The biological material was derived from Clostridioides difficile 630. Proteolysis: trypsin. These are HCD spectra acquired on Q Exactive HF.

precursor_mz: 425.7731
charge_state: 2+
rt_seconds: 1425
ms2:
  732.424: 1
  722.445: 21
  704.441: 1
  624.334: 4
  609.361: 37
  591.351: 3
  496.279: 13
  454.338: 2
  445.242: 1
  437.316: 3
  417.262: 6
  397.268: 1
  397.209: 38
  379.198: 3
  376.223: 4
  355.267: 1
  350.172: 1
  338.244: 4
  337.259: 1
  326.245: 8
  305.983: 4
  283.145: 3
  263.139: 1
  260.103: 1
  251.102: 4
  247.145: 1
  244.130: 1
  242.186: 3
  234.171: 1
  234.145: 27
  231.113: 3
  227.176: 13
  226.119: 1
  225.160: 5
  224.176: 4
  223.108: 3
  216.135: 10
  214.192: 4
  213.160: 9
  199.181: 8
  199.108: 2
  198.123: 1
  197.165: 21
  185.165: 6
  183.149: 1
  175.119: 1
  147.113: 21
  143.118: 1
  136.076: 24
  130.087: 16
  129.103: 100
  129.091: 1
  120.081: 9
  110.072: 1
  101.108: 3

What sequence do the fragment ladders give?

Precursor m/z 425.7731 at 2+ works out to 849.532 Da neutral mass.

The y ions, taken from the C-terminus, build up from water plus a proton (19.018):
y1 147.113: +128.095 = K
y2 234.145: +87.032 = S
y3 397.209: +163.064 = Y
y4 496.279: +99.070 = V
y5 609.361: +113.082 = L/I
y6 722.445: +113.084 = L/I
Gap between the last y ion and the whole peptide (MH+): 128.09 = K

b series from the N-terminal end, starting value H+ (1.007):
b2 242.186: +241.179 = a gap, perhaps K + L/I
b3 355.267: +113.081 = L/I
b4 454.338: +99.071 = V
b6 704.441: +250.103 = a gap, perhaps S + Y
Subtracting water and the last b ion from MH+: 128.09 = K

The match is KILVYSK (calculated mass 849.532 Da). The masses do not tell L from I, so that choice is not read from the ladders.

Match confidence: 99%
Fragment matches: 101.108 a_1, 129.103 y_1-18, 130.087 y_1-17, 136.076 Y immonium, 147.113 y_1, 185.165 internal LV-28, 199.181 internal IL-28, 213.160 internal LV, 214.192 a_2, 216.135 y_2-18, 223.108 internal YS-28, 224.176 b_2-18, 225.160 b_2-17, 227.176 internal IL, 234.145 y_2, 242.186 b_2, 251.102 internal YS, 263.139 internal VY, 326.245 internal ILV, 337.259 b_3-18, 338.244 b_3-17, 350.172 internal VYS, 355.267 b_3, 376.223 internal LVY, 379.198 y_3-18, 397.209 y_3, 417.262 precursor-17^2, 437.316 b_4-17, 454.338 b_4, 496.279 y_4, 591.351 y_5-18, 609.361 y_5, 704.441 b_6, 722.445 y_6